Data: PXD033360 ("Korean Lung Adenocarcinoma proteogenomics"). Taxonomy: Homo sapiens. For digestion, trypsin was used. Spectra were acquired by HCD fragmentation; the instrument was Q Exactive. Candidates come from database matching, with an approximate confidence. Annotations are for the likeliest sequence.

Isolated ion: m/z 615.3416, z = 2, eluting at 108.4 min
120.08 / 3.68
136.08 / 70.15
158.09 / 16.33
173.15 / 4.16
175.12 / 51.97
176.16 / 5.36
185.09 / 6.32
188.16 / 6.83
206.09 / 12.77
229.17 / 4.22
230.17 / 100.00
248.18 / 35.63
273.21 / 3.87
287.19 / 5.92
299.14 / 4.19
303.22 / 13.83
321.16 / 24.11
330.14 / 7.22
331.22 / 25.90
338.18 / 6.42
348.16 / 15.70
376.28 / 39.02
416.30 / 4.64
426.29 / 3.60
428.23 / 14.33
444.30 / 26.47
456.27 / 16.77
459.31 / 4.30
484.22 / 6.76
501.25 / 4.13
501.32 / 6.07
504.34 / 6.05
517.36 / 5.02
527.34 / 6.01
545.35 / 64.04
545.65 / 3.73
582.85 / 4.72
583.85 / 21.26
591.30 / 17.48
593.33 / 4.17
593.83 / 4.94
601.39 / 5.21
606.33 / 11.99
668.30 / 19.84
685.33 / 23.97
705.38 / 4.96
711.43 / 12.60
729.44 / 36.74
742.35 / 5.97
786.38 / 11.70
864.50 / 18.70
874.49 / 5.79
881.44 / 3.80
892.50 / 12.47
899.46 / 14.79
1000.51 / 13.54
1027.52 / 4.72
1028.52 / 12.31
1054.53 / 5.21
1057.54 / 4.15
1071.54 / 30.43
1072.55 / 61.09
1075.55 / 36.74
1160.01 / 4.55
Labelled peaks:
| m/z | ion |
|---|---|
| 175.12 | y1 |
| 338.18 | y2 |
| 501.25 | y3 |
| 685.33 | y5 |
| 786.38 | y6 |
| 899.46 | y7 |
| 331.22 | b1 |
| 444.30 | b2 |
| 545.35 | b3 |
| 729.44 | b5 |
| 892.50 | b6 |
| 158.09 | y1-NH3 |
| 321.16 | y2-NH3 |
| 484.22 | y3-NH3 |
| 668.30 | y5-NH3 |
| 426.29 | b2-H2O |
| 527.34 | b3-H2O |
| 711.43 | b5-H2O |
| 874.49 | b6-H2O |
| 303.22 | a1 |
| 416.30 | a2 |
| 517.36 | a3 |
| 864.50 | a6 |
| 606.33 | p-H2O^2+ |
| 185.09 | PS internal |
| 330.14 | PSY-H2O internal |
| 348.16 | PSY internal |
| 136.08 | Y immonium |
| 230.17 | intact tag |
Putative IDs:
* [TMT6plex]-TLTPSYYR	99%
Modifications: a TMT 6/10/11-plex tag on the N-terminus; Bonds covered: 6 of 7; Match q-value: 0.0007; Protein match: Ras-related protein Rab-18 (RAB18, Q9NP72); Position in protein: 72-79; Organism: Homo sapiens; Measured neutral mass: 1228.669 Da